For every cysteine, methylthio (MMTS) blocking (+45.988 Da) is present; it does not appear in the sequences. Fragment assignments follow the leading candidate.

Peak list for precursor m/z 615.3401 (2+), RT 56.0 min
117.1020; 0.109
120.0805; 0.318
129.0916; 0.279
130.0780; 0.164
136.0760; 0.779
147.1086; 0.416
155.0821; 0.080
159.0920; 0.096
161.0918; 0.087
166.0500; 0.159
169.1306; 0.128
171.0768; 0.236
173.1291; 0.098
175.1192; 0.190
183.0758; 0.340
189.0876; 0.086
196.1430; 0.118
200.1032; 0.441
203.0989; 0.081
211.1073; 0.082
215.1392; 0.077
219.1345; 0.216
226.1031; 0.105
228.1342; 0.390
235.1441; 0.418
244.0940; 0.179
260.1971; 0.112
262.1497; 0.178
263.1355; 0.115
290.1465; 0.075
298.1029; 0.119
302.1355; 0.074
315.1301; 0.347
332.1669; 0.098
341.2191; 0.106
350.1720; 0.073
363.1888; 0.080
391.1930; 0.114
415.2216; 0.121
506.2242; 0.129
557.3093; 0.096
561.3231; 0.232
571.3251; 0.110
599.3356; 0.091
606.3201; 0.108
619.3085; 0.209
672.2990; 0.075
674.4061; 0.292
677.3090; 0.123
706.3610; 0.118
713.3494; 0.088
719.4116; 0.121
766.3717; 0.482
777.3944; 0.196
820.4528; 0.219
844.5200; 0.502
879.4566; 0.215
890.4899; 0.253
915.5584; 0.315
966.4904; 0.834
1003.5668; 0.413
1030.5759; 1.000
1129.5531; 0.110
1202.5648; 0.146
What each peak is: 260.1971 is y2 +IK, 561.3231 is y5 +SDV, 674.4061 is y6 +L, 844.5200 is y8 +GL, 915.5584 is y9 +A, 1030.5759 is y10 +D, 200.1032 is b2 +AQ, 315.1301 is b3 +D, 183.0758 is b2-NH3, 298.1029 is b3-NH3, 244.0940 is internal DAG, 302.1355 is internal SDV, 415.2216 is internal LSDV
Proposed peptide: AQDAGLLSDVIK
ID confidence: confident, 99%
Competing matches: none
Formula: C53H92N14O19
Theoretical neutral mass: 1228.6663 Da
Precursor error: -0.5 ppm
Explained intensity: 30%
Cleavages seen: 6 of 11
Precursor neutral mass: 1228.666 Da

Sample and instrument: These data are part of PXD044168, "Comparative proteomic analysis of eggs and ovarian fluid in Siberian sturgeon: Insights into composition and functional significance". Sample source (organism): Acipenser baerii. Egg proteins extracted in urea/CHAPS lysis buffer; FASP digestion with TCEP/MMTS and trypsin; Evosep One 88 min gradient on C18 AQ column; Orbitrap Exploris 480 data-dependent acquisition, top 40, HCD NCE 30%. Digestion: trypsin. Instrument | Orbitrap Exploris 480.